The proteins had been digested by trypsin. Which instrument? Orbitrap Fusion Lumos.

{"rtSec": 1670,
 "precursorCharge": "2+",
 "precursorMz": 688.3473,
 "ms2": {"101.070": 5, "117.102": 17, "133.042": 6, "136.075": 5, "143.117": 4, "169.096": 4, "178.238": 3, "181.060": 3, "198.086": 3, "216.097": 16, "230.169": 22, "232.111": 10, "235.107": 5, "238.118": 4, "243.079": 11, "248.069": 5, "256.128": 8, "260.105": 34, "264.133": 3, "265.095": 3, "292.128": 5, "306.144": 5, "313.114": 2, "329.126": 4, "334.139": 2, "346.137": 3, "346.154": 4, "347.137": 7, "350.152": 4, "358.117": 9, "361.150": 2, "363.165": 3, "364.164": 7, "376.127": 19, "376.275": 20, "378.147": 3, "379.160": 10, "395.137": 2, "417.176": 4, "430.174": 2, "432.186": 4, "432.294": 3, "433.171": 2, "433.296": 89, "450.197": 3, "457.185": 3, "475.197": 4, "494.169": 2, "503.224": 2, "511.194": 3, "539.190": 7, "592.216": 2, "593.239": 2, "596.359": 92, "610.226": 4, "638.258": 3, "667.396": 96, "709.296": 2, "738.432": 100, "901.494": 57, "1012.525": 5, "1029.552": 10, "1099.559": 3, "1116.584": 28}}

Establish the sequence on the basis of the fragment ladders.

The precursor's neutral mass is 1374.680 Da, given m/z 688.3473 and charge 2+.

y series, C-terminal residue first, counted from water plus a proton (19.018):
y1 376.275: +357.257 = K(+229.16)
y2 433.296: +57.021 = G
y3 596.359: +163.063 = Y
y4 667.396: +71.037 = A
y5 738.432: +71.036 = A
y6 901.494: +163.062 = Y
y7 1029.552: +128.058 = Q
y8 1116.584: +87.032 = S
What remains between the final y ion and the whole peptide (MH+)? 259.10 = a gap that may be C(+57.02) + V, or M + Q (this step gives no order)

In the b series, reading runs from the N-terminus and begins at a proton (1.007):
b2 260.105: +259.098 = a gap that may be C(+57.02) + V, or M + Q (this step gives no order)
b3 347.137: +87.032 = S
b4 475.197: +128.060 = Q
b5 638.258: +163.061 = Y
b6 709.296: +71.038 = A

These singly charged ions give only part of the sequence: [259.098 Da]SQYAAYGK[TMT6plex].

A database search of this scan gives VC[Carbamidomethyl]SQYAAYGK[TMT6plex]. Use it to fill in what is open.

- VC[Carbamidomethyl]: calculated 259.099, observed 259.098
Peptide mass: 1374.680 Da (calculated).

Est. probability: 0.99
Fragment annotation: 738.432: y5; 667.396: y4; 596.359: y3; 433.296: y2; 901.494: y6; 260.105: b2; 1116.584: y8; 230.169: tag ion; 376.275: y1; 376.127: internal-C[Carbamidomethyl]SQ; 216.097: internal-SQ; 1029.552: y7; 232.111: a2; 379.160: internal-SQY; 358.117: internal-C[Carbamidomethyl]SQ-H2O; 347.137: b3; 539.190: internal-C[Carbamidomethyl]SQY; 133.042: Imm-C(cam); 136.075: Imm-Y; 1012.525: y7-NH3; 306.144: internal-YAA; 235.107: internal-YA; 292.128: internal-QY; 248.069: internal-C[Carbamidomethyl]S; 101.070: Imm-Q; 475.197: b4; 329.126: b3-H2O; 450.197: internal-SQYA; 457.185: b4-H2O; 363.165: internal-QYA; 1099.559: y8-NH3; 638.258: b5; 264.133: internal-QY-CO; 198.086: internal-SQ-H2O; 361.150: internal-SQY-H2O; 709.296: b6